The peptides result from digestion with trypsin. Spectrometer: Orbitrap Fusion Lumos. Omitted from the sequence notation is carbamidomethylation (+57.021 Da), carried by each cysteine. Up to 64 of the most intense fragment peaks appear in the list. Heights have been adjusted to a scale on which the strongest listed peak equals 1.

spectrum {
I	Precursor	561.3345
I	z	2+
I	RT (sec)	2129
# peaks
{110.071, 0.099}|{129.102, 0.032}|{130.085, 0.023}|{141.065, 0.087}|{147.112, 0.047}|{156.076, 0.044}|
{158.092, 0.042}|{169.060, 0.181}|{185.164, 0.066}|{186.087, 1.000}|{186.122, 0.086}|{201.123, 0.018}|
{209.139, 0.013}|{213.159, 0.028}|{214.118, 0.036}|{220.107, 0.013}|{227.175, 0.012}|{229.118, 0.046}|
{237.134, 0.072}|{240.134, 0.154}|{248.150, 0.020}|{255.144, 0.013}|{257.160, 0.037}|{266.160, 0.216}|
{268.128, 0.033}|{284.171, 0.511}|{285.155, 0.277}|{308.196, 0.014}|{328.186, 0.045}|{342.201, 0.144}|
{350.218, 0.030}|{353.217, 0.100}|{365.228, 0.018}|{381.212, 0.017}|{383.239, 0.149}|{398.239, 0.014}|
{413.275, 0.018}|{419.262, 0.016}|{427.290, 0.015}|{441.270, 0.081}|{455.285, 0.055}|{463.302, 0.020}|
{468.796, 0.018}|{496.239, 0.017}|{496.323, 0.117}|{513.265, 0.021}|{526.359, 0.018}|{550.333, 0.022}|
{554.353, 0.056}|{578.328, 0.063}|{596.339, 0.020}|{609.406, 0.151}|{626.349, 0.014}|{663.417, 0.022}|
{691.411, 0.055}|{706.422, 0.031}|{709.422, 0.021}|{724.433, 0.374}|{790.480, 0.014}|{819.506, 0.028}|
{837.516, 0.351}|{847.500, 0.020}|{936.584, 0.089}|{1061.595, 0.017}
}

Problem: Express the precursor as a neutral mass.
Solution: 1120.654 Da, where the mass equals 2 times (m/z − 1.00728).

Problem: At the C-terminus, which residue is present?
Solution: It is lysine (K).

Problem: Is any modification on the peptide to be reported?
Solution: No, nothing to report.

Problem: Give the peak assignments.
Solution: 186.087 [b2] | 284.171 [y2] | 724.433 [y6] | 837.516 [y7] | 285.155 [b3] | 266.160 [y2-H2O] | 169.060 [b2-NH3] | 609.406 [y5] | 383.239 [y3] | 342.201 [int(LDI)] | 496.323 [y4] | 110.071 [immonium H] | 936.584 [y8] | 186.122 [int(NV-CO)] | 441.270 [int(VLDI)] | 237.134 [int(VH)] | 185.164 [int(VL-CO)] | 455.285 [int(LDIL)] | 147.112 [y1] | 229.118 [int(LD)] | 328.186 [int(VLD)] | 158.092 [a2] | 257.160 [a3] | 214.118 [int(NV)] | 268.128 [b3-NH3] | 129.102 [y1-H2O] | 706.422 [y6-H2O] | 350.218 [int(LVH)] | 213.159 [int(VL)] | 819.506 [y7-H2O] | 130.085 [y1-NH3] | 513.265 [b5] | 463.302 [int(ILVH)] | 365.228 [y3-H2O] | 468.796 [y8++] | 201.123 [int(LD-CO)] | 381.212 [b4-NH3] | 496.239 [b5-NH3] | 419.262 [y7++] | 398.239 [b4] | 626.349 [b6] | 209.139 [int(VH-CO)] | 227.175 [int(IL)]

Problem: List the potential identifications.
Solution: ANVLDILVHK, confident

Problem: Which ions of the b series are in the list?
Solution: b2, b3, b4, b5 and b6.

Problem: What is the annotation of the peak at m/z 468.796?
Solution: m/z 468.796 corresponds to y8++, i.e. the last 8 residues (VLDILVHK), charge 2+.

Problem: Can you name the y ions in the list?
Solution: y1, y2, y3, y4, y5, y6, y7 and y8.

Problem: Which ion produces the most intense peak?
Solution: The signal at m/z 186.087 is annotated b2: the first 2 residues (AN), charge 1+.